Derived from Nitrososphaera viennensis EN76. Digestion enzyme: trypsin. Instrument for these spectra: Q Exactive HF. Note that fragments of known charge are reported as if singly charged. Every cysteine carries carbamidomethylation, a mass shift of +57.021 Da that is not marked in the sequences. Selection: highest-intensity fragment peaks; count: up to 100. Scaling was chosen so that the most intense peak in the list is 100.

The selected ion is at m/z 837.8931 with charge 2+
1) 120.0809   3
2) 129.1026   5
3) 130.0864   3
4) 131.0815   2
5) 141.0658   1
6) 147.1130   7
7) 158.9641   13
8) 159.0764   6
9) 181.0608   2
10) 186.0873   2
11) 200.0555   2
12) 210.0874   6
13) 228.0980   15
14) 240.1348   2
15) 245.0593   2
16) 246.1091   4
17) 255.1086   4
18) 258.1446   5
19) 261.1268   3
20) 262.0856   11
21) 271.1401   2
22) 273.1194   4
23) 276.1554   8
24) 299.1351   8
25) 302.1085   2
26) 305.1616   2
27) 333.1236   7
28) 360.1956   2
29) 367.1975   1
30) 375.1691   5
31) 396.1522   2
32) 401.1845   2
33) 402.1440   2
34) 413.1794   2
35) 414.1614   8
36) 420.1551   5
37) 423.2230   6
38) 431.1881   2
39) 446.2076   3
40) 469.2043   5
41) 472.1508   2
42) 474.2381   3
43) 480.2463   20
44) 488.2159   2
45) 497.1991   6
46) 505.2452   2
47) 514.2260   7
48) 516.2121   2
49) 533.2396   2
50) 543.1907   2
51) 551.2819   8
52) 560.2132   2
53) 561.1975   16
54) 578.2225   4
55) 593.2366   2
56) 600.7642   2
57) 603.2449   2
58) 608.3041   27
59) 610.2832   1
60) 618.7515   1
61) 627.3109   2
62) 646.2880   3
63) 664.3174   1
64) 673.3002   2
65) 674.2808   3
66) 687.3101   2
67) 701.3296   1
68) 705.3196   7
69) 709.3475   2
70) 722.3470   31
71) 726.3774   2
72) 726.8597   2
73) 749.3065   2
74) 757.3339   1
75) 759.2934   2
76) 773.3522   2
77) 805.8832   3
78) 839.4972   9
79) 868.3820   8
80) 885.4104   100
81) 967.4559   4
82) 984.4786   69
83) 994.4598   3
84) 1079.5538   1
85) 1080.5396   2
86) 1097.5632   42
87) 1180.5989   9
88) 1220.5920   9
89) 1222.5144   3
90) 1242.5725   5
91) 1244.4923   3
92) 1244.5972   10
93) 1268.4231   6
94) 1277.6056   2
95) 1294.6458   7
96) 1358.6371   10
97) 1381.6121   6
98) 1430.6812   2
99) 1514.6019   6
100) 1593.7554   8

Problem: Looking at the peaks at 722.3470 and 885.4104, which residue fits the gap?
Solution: The distance between the peaks is 163.0634, which fits the residue mass of tyrosine (Y), 163.0633.

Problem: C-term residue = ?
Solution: The residue is lysine (K).

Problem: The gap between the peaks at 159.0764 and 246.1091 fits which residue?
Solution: A residue mass of 87.0320, that of serine (S), matches the observed gap of 87.0327.

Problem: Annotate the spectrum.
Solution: 885.4104 y8+; 984.4786 y9+; 1097.5632 y10+; 722.3470 y7+; 608.3041 y6+; 480.2463 y4+; 561.1975 b6-NH3+; 228.0980 b3-H2O+; 262.0856 int NM[+15.9949]; 1244.5972 y11+; 1358.6371 y12+; 1180.5989 y11-CH4SO+; 276.1554 y2+; 414.1614 b5-NH3+; 299.1351 b4-H2O+; 868.3820 y8-NH3+; 551.2819 y5+; 1294.6458 y12-CH4SO+; 147.1130 y1+; 705.3196 y7-NH3+; 514.2260 b6-CH4SO+; 333.1236 int ANM[+15.9949]; 423.2230 y3+; 1381.6121 b14-H2O+; 159.0764 b2+; 129.1026 y1-H2O+; 258.1446 y2-H2O+; 420.1551 int SANM[+15.9949]; 375.1691 int NM[+15.9949]L; 273.1194 int SAN; 578.2225 b6+; 255.1086 int SAN-H2O; 246.1091 b3+; 967.4559 y9-NH3+; 446.2076 int ANM[+15.9949]L; 120.0809 imm. F; 474.2381 int NM[+15.9949]LV; 674.2808 b7-NH3+; 130.0864 y1-NH3+; 261.1268 int M[+15.9949]L; 186.0873 int AN; 1080.5396 y10-NH3+; 726.3774 b8-CH4SO+; 431.1881 b5+; 560.2132 b6-H2O+; 627.3109 b7-CH4SO+; 673.3002 b7-H2O+; 360.1956 int M[+15.9949]LV; 413.1794 b5-H2O+; 131.0815 a2+; 773.3522 b8-NH3+; 1079.5538 y10-H2O+; 141.0658 b2-H2O+

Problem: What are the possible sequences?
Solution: ASSANM[+15.9949]LVYNGAGFEK 0.99

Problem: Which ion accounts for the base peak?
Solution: Assignment for m/z 885.4104: y8+, i.e. the last 8 residues (YNGAGFEK), charge 1+.